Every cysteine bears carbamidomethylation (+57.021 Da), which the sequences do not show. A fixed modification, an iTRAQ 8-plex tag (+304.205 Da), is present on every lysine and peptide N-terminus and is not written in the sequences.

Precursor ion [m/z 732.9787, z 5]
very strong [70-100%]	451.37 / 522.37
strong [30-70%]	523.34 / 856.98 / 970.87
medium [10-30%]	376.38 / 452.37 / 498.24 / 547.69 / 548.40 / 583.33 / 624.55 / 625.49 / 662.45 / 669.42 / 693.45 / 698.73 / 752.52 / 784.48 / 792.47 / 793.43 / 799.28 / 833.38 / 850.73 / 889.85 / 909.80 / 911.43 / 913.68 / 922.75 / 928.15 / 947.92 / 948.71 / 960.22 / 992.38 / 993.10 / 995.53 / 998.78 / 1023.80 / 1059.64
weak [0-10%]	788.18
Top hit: AFTQQDVATFSELTGDANPLHLSEDFAK
Estimated probability: 0.99
Modified residues: only the fixed ones | Chemical formula: C149[13C]14H250N40[15N]2O53 | Error: +0.1 ppm | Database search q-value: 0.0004 | Residues whose order the peaks leave open: F2-T3, V7-L13, G15-A17, N18-E24
Peak assignments: 451.37 y1+, 522.37 y2+, 669.42 y3+, 784.48 y4+, 788.18 y11++, 909.80 y14++, 960.22 y15++, 889.85 y22+++, 928.15 y23+++, 970.87 y24+++, 376.38 b1+, 624.55 b3+, 752.52 b4+, 995.53 b6+, 922.75 b14++, 913.68 y5+ or b14-H2O++, 452.37 y1+ isotope

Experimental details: The sample under study is from Rattus rattus. Sample details: material: INS-1E insulinoma cells; strain: INS-1E. The proteins were cleaved with trypsin. The peptide ions were fragmented by CID; the mass spectrometer was LTQ Orbitrap Velos. The fragment scans are low resolution (about ±0.5 m/z).